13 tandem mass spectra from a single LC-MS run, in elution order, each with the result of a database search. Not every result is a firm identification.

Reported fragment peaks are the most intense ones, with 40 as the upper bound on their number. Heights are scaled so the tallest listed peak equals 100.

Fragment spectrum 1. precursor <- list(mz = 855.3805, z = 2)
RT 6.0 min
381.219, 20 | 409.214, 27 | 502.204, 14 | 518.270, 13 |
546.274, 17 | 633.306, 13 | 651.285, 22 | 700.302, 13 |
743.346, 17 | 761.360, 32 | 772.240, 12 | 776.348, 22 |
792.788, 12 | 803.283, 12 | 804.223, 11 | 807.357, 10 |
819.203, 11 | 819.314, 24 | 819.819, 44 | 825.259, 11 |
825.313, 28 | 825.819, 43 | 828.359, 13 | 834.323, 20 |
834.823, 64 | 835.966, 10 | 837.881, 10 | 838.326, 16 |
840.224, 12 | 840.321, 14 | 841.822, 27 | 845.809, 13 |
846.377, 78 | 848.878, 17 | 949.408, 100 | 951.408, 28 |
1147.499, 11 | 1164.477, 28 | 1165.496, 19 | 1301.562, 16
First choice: GTHLHSQPSC(cam)SQQSR [75%]; else something unlisted [25%]
Ions assigned: 381.219 -> a4, 409.214 -> b4, 518.270 -> y4, 546.274 -> b5, 633.306 -> b6, 651.285 -> y11++, 743.346 -> b7-H2O, 761.360 -> b7, 776.348 -> y13++, 846.377 -> prec-H2O++, 949.408 -> y8, 1147.499 -> y10-NH3, 1164.477 -> y10, 1301.562 -> y11

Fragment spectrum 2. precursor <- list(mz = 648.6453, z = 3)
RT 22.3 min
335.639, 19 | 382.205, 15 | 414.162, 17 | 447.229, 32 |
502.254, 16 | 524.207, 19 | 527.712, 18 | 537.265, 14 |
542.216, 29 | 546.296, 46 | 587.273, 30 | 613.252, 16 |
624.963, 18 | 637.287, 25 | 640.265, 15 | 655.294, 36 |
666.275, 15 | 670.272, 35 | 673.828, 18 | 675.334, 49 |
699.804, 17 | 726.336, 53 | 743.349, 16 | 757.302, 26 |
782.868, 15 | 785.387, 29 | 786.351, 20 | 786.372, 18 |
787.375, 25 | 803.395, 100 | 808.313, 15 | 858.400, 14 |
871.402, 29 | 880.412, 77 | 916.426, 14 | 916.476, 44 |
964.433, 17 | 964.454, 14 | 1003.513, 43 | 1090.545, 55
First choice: AIGSAS(-h2o)EGAQSSLQEVYHK [35%]; else AIGSASE(-h2o)GAQSSLQEVYHK [30%]; else AIGS(-h2o)ASEGAQSSLQEVYHK [20%]
The fragments leave the site open.
Ions assigned, assuming the first: 382.205 -> b5-H2O, 447.229 -> y3, 502.254 -> y8++, 537.265 -> y9-NH3++, 546.296 -> y4, 587.273 -> y17+++, 624.963 -> y18+++, 637.287 -> b8-H2O, 655.294 -> b8, 673.828 -> y12++, 675.334 -> y5, 726.336 -> b9, 785.387 -> y6-H2O, 786.372 -> y6-NH3, 803.395 -> y6, 871.402 -> y17-H2O++, 880.412 -> y17++, 916.476 -> y7, 1003.513 -> y8, 1090.545 -> y9

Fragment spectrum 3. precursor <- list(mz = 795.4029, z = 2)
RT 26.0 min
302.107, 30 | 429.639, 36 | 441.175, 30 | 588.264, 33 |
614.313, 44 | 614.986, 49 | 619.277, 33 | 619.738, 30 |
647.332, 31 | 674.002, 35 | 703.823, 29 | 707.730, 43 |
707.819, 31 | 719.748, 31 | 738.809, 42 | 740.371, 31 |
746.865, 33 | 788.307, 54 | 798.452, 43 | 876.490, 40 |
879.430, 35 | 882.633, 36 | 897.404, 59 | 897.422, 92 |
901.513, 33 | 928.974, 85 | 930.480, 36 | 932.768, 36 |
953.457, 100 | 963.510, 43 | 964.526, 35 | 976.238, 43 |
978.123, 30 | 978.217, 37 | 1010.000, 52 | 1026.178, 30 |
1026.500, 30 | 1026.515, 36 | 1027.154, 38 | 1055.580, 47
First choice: PDMPSVSPGPQRPPK [50%]; else something unlisted [50%]
Ions assigned: 441.175 -> b4, 876.490 -> y8

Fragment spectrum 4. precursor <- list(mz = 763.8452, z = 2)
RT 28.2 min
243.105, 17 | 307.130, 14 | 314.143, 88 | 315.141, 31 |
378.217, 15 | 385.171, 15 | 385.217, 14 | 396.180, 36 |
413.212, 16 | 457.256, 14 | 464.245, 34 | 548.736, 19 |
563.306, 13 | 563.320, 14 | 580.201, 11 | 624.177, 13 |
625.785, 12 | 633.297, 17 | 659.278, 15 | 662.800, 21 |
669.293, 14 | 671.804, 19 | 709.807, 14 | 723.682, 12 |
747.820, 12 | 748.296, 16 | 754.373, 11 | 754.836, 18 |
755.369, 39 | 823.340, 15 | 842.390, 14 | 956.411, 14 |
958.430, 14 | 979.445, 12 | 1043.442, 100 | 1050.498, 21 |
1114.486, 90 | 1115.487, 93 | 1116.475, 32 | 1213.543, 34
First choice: ANQVASDM(ox)MVSVMK [55%]; else ANQVASDMM(ox)VSVMK [35%]
The fragments leave the site open.
Ions assigned, assuming the first: 243.105 -> int. NQ, 314.143 -> b3, 385.217 -> a4, 396.180 -> b4-NH3, 413.212 -> b4, 464.245 -> y4, 548.736 -> y10-H2O++, 563.320 -> y5, 662.800 -> y12-NH3++, 669.293 -> b7-NH3, 754.836 -> prec-H2O++, 956.411 -> y8, 979.445 -> y9-CH4SO, 1043.442 -> y9, 1114.486 -> y10, 1115.487 -> y10 M+1, 1213.543 -> y11

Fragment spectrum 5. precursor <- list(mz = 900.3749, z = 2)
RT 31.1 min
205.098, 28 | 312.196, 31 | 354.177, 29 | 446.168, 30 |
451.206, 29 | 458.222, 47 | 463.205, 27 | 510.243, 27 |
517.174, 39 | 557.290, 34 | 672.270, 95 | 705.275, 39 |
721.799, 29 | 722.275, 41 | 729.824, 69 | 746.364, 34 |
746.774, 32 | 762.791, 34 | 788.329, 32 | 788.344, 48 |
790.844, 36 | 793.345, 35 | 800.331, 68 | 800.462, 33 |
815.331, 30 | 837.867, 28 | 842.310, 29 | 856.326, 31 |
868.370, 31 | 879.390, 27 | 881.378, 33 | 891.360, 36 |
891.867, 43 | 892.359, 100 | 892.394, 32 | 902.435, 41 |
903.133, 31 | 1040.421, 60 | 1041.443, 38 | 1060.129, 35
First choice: SEQLSSQDHYDFGMR [65%]; else something unlisted [35%]
Ions assigned: 458.222 -> b4, 463.205 -> y7++, 510.243 -> y4, 788.344 -> y6, 891.867 -> prec-NH3++, 1040.421 -> y8

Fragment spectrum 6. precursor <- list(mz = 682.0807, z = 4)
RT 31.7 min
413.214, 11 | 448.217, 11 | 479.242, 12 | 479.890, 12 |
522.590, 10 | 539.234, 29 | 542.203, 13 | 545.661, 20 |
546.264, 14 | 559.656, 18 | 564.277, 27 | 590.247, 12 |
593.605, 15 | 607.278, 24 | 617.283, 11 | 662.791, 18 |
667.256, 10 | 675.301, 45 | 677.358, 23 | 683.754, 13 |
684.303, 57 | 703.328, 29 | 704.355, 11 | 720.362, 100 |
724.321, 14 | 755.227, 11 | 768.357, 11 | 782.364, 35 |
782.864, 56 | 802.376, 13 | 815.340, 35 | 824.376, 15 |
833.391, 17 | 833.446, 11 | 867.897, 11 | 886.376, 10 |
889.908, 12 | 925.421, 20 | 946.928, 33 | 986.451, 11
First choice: LC(cam)QHFEAVHSGTPVTNNLLEK(carb)C(cam)K [35%]; else LC(cam)QHFEAVHSGTPVTNNLLEKC(cam)K(carb) [5%]; else something unlisted [60%]
The fragments leave the site open.
Ions assigned, assuming the first: 539.234 -> b4, 593.605 -> b16+++, 607.278 -> y4, 675.301 -> b12-H2O++, 684.303 -> b12++, 720.362 -> y5, 724.321 -> b13-NH3++, 782.364 -> b14++, 782.864 -> b14++ M+1, 815.340 -> b6, 824.376 -> b15-NH3++, 833.446 -> y6, 886.376 -> b7, 889.908 -> b16++, 946.928 -> b17++

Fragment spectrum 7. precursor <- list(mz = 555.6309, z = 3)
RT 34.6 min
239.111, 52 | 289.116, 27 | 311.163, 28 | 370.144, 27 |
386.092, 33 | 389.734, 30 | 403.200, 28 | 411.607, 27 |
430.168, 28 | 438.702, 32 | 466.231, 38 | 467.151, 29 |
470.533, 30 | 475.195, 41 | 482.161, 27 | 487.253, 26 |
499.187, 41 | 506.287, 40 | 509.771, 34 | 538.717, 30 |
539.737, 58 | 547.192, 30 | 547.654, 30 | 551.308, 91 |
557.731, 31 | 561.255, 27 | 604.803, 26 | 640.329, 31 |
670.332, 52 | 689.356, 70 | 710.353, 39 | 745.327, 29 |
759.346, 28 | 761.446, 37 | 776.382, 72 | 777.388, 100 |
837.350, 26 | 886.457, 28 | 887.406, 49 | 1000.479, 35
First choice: LVLN(-nh3)QPLQSYHELK [15%]; else LVLNQPLQ(-nh3)SYHELK [10%]; else LVLNQ(-nh3)PLQSYHELK [10%]; else something unlisted [65%]
The fragments leave the site open.
Ions assigned, assuming the first: 430.168 -> int. YHE, 551.308 -> b5, 670.332 -> y11++, 689.356 -> y5, 759.346 -> y6-NH3, 761.446 -> b7, 776.382 -> y6, 887.406 -> y7-NH3, 1000.479 -> y8-NH3

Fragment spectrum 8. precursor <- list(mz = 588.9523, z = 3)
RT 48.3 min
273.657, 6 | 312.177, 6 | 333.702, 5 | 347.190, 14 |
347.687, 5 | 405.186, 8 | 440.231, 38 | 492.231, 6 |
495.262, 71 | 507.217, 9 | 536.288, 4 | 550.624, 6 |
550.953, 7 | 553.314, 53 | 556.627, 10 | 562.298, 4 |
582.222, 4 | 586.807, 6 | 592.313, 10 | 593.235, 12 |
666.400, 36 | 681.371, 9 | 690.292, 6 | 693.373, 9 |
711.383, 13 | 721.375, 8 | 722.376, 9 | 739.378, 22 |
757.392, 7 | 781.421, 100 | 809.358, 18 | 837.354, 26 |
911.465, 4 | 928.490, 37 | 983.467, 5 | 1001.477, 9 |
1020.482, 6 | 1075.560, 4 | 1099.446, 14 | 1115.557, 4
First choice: ARPS(ph)TPFFDLLQHR [70%]; else ARPST(ph)PFFDLLQHR [25%]
The fragments leave the site open.
Ions assigned, assuming the first: 312.177 -> y2, 333.702 -> y5++, 440.231 -> y3, 495.262 -> b5-H3PO4, 507.217 -> int. PFFD, 536.288 -> y4-NH3, 553.314 -> y4, 586.807 -> y9++, 592.313 -> b6-H3PO4, 593.235 -> b5, 666.400 -> y5, 690.292 -> b6, 739.378 -> b7-H3PO4, 781.421 -> y6, 809.358 -> a7, 837.354 -> b7, 911.465 -> y7-NH3, 928.490 -> y7, 1001.477 -> b9-H3PO4, 1075.560 -> y8, 1099.446 -> b9

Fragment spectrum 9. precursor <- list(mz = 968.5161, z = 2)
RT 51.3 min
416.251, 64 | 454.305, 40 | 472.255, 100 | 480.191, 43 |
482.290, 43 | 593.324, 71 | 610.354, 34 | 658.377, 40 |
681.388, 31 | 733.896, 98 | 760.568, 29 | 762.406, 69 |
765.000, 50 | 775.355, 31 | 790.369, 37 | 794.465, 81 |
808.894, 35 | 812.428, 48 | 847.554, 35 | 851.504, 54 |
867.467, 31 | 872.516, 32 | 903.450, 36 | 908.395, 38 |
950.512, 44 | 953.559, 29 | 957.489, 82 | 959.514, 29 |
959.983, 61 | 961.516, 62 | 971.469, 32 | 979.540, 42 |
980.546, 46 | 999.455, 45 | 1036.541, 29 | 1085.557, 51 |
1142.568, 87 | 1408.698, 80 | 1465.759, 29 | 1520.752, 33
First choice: ALQTGPLLGQPDSLELQR [90%]
Bonds covered: 8 of 17
Ions assigned: 416.251 -> y3, 658.377 -> y5, 681.388 -> b7, 794.465 -> b8, 812.428 -> y15++, 851.504 -> b9, 867.467 -> y16-H2O++, 957.489 -> y8, 959.514 -> prec-H2O++, 979.540 -> b10, 980.546 -> b10 M+1, 1085.557 -> y9, 1142.568 -> y10, 1465.759 -> y13, 1520.752 -> b15

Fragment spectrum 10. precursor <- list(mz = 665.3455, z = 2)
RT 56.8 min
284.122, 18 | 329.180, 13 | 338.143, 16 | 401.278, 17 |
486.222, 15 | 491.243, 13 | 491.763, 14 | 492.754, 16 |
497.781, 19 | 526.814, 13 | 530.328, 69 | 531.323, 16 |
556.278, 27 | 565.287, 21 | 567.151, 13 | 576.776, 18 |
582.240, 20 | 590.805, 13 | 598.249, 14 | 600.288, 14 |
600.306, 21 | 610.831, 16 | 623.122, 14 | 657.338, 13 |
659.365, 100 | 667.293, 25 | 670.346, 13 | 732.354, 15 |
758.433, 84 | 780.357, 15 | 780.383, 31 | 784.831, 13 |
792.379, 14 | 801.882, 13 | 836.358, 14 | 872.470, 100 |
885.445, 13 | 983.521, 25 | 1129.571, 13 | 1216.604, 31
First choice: ISEQNVEELLR [99%]
Bonds covered: 7 of 10
Ions assigned: 401.278 -> y3, 491.763 -> y8-H2O++, 530.328 -> y4, 556.278 -> y9-H2O++, 565.287 -> y9++, 600.288 -> y10-NH3++, 659.365 -> y5, 758.433 -> y6, 872.470 -> y7, 1129.571 -> y9, 1216.604 -> y10

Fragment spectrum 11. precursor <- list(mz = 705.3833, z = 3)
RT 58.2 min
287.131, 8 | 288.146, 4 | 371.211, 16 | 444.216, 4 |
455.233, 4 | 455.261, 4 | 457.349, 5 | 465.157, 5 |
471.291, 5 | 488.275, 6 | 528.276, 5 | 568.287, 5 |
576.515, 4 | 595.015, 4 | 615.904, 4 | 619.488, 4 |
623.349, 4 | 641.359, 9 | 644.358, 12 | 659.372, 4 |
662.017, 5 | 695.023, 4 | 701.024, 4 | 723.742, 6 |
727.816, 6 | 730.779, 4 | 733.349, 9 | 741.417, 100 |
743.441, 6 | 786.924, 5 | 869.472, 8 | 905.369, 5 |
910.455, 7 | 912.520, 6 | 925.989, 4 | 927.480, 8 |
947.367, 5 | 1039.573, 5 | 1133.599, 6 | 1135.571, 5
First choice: IASQVAALDLGYK(carb)PGVEAIR [40%]; else something unlisted [60%]
Ions assigned: 287.131 -> int. ASQ, 371.211 -> y7++, 488.275 -> y4, 623.349 -> y11++, 641.359 -> b7, 644.358 -> y6, 741.417 -> y7, 869.472 -> b9, 912.520 -> y8, 1039.573 -> b11

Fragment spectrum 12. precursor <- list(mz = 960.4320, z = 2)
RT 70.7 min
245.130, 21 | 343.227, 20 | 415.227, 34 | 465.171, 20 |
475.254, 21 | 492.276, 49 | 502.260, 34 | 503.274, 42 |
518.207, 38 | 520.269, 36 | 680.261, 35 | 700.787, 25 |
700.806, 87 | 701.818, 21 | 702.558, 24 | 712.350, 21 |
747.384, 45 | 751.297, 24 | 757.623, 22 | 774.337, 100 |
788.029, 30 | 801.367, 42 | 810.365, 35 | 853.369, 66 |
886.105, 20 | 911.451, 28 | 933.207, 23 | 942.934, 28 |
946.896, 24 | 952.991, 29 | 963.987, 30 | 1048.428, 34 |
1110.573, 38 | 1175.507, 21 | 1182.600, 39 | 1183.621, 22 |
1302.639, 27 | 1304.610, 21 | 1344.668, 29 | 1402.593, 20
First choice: LTSAFPDS(ph)LYEC(cam)LPVK [25%]; else LTSAFPDSLY(ph)EC(cam)LPVK [15%]; else something unlisted [60%]
The fragments leave the site open.
Ions assigned, assuming the first: 343.227 -> y3, 492.276 -> a5, 502.260 -> b5-H2O, 520.269 -> b5, 700.806 -> y11++, 774.337 -> y12++, 801.367 -> b8-H3PO4, 853.369 -> y14++, 911.451 -> prec-H3PO4++, 1302.639 -> y11-H3PO4

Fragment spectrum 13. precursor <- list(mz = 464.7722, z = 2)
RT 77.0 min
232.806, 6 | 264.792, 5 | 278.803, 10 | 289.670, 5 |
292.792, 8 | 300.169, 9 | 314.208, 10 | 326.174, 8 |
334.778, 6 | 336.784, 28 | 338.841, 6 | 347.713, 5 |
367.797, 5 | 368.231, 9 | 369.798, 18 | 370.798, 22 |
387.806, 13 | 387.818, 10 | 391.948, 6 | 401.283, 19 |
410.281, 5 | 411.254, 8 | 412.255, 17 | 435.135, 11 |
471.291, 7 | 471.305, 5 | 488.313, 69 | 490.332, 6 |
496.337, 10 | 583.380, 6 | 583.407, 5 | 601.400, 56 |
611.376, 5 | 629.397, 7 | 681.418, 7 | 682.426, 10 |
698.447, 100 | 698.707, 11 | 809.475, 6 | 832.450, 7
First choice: ETPLSLLR [98%]
Bonds covered: 4 of 7
Ions assigned: 314.208 -> int. LSL, 401.283 -> y3, 471.291 -> y4-NH3, 488.313 -> y4, 601.400 -> y5, 681.418 -> y6-NH3, 698.447 -> y6

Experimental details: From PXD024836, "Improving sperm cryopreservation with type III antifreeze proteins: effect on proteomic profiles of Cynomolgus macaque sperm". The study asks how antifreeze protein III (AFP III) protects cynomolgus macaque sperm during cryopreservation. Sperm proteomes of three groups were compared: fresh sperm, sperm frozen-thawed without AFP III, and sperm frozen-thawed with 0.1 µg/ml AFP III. Experimental condition: organism: Macaca fascicularis; material: sperm. The protease here was trypsin. Measurements were performed with timsTOF Pro as the instrument.